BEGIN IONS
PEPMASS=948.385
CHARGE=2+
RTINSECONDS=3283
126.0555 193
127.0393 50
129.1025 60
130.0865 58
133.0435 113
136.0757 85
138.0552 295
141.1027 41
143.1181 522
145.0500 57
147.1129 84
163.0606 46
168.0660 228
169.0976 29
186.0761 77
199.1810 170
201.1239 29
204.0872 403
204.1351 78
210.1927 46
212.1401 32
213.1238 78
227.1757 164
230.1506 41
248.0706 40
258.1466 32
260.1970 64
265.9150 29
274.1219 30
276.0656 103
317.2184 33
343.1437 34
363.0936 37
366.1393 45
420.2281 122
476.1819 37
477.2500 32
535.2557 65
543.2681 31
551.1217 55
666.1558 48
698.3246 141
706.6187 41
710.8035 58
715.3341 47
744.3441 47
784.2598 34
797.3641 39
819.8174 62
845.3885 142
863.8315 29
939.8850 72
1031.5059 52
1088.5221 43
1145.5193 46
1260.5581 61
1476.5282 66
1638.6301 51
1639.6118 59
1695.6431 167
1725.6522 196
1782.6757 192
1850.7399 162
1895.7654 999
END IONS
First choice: LSC(+57.02)DC(+57.02)DDK(+57.02)FYDC(+57.02)LK
Est. probability: 0.30
Other candidates: LSC(+57.02)DC(+57.02)DD(+57.02)KFYDC(+57.02)LK - 0.20; LSC(+57.02)DC(+57.02)D(+57.02)DKFYDC(+57.02)LK - 0.20
Same sequence; the site is what is uncertain.
Neutral mass: 1894.755 Da
Peak identities (best match):
147.1129 → y(1)
260.1970 → y(2)
420.2281 → y(3)
535.2557 → y(4)
698.3246 → y(5)
845.3885 → y(6)
1260.5581 → y(9)
710.8035 → y(10)^2+
1695.6431 → y(12)
1782.6757 → y(13)
201.1239 → b(2)
476.1819 → b(4)
129.1025 → y(1)-H2O
130.0865 → y(1)-NH3
343.1437 → b(3)-H2O
1895.7654 → p
551.1217 → internal C(+57.02)DC(+57.02)D
133.0435 → Imm-C(cam)
136.0757 → Imm-Y

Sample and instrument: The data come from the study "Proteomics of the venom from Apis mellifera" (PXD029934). The sample was taken from Apis mellifera. Crude venom squeezed from glands and reservoirs into water; reduced, alkylated, trypsin-digested, desalted on C18; nano-LC on Acclaim PepMap C18 (123 min gradient) with Q Exactive HF-X, label-free data-dependent acquisition. Conditions of this sample: material: crude venom. The protein sample was treated with trypsin for digestion. Spectra from Q Exactive HF-X.